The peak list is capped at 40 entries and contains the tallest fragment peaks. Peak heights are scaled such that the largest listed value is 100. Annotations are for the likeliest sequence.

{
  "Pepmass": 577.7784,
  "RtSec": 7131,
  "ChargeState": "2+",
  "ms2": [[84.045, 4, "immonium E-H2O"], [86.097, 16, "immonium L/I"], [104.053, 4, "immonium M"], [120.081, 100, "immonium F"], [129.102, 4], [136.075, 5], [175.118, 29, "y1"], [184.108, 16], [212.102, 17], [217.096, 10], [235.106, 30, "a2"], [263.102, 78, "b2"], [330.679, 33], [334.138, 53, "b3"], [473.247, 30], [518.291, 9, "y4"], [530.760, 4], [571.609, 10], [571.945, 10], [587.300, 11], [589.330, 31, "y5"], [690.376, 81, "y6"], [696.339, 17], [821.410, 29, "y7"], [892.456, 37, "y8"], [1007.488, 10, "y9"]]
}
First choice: FDAMTATLER
Assignment confidence: 0.99
Also possible: none
Matched intensity: 75%
Cleavages seen: 7 of 9
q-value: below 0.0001
Protein: Riboflavin synthase (ribC, Q88IT3)
Measured neutral mass: 1153.542 Da

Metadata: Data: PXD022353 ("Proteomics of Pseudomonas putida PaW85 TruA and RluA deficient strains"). The sample was obtained from Pseudomonas putida KT2440. Conditions of this sample: strain: PaW85 (KT2440 isogenic); material: whole cells; genotype: wild type; medium: M9 glucose + casamino acids; time: mid-log phase. The peptides result from digestion with trypsin. Run on LTQ Orbitrap XL.